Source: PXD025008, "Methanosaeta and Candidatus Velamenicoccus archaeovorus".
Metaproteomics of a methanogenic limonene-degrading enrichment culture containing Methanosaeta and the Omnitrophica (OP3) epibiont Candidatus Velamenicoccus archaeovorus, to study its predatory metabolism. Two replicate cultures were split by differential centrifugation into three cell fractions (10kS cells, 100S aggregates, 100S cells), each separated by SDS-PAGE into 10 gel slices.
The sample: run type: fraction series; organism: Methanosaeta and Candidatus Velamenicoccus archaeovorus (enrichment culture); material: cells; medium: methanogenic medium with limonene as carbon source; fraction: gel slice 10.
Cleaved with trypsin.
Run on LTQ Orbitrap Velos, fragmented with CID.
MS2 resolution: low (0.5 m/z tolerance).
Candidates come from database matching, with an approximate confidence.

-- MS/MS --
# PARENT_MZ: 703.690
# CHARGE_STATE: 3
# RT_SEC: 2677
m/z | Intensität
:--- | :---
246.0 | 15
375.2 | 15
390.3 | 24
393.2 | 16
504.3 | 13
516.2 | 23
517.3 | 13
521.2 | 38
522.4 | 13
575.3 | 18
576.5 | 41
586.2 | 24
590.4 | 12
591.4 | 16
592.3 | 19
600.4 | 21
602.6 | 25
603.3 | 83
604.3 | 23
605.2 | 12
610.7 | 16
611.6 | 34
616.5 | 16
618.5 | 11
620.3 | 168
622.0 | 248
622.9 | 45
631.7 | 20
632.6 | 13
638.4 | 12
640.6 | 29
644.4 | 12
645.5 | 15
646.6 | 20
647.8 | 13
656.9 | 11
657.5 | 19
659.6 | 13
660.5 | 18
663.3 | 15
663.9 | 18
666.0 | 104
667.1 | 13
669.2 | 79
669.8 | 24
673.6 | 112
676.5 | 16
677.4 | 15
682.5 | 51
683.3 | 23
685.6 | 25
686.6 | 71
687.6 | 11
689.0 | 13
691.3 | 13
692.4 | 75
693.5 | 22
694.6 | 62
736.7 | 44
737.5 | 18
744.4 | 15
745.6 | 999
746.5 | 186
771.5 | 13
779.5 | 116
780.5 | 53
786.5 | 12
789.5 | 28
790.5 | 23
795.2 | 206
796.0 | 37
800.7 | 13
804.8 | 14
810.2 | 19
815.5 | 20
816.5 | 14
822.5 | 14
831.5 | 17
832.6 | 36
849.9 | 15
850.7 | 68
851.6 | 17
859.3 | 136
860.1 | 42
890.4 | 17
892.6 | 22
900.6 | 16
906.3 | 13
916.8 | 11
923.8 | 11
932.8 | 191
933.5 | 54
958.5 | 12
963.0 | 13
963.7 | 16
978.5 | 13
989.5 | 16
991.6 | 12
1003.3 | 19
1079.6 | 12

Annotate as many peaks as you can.
| m/z | ion |
|---|---|
| 682.5 | y(6) |
| 779.5 | y(7) +P |
| 390.3 | y(7)(2+) |
| 892.6 | y(8) +I |
| 576.5 | y(11)(2+) +GTT |
| 640.6 | y(12)(2+) +Q |
| 745.6 | y(14)(2+) +PL |
| 795.2 | y(15)(2+) +V |
| 859.3 | y(16)(2+) +Q |
| 932.8 | y(17)(2+) +M(+15.99) |
| 622.0 | y(17)(3+) |
| 521.2 | b(4) |
| 620.3 | b(5) +V |
| 603.3 | b(5)-NH3 |
| 600.4 | b(11)-H2O(2+) |
| 666.0 | b(12)(2+) or y(18)(3+) |
| 522.4 | b(4) isotope |
| 604.3 | b(5)-NH3 isotope |
| 780.5 | y(7) isotope |

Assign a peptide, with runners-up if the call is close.
NMM(+15.99)QVPLQGTTIPHDVVGR
ID confidence: 95%
Runners-up: n/a

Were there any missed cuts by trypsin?
Zero missed sites.

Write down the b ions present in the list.
b4 and b5.

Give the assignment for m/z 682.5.
The ion y(6) accounts for m/z 682.5: the last 6 residues (HDVVGR), charge 1+.

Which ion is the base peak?
The ion observed at m/z 745.6 is y(14)(2+). It represents the last 14 residues (PLQGTTIPHDVVGR), charge 2+.